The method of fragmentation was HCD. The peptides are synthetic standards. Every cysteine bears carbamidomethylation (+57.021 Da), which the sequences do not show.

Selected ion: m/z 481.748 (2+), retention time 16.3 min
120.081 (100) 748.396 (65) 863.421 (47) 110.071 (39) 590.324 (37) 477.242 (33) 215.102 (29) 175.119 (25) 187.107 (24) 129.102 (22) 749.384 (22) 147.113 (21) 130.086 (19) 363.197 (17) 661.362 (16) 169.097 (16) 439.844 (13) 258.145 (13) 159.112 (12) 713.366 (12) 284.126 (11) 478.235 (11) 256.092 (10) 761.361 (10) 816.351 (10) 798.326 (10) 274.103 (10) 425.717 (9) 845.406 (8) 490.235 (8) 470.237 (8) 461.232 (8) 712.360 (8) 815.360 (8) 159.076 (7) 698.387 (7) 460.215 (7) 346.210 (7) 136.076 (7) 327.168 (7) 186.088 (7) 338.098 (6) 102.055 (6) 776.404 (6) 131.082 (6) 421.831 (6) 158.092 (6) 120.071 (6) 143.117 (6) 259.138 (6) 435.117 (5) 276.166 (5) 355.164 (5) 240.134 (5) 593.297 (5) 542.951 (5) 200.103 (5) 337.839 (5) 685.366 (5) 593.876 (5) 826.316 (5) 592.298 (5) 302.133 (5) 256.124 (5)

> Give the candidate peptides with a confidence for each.
VDSAINSTR
Estimated probability: 0.99

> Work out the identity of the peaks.
y1-NH3 (158.092), y1 (175.119), a2 (187.107), b2 (215.102), internal DSA-H2O (256.092), y2-NH3 (259.138), internal DSA (274.103), y2 (276.166), b3-H2O (284.126), b3 (302.133), b4-H2O (355.164), y3 (363.197), y4-NH3 (460.215), y4 (477.242), y5 (590.324), y6 (661.362), y7 (748.396), y8-H2O (845.406), y8 (863.421)

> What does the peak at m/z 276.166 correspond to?
m/z 276.166 represents y2, namely the last 2 residues (TR), charge 1+.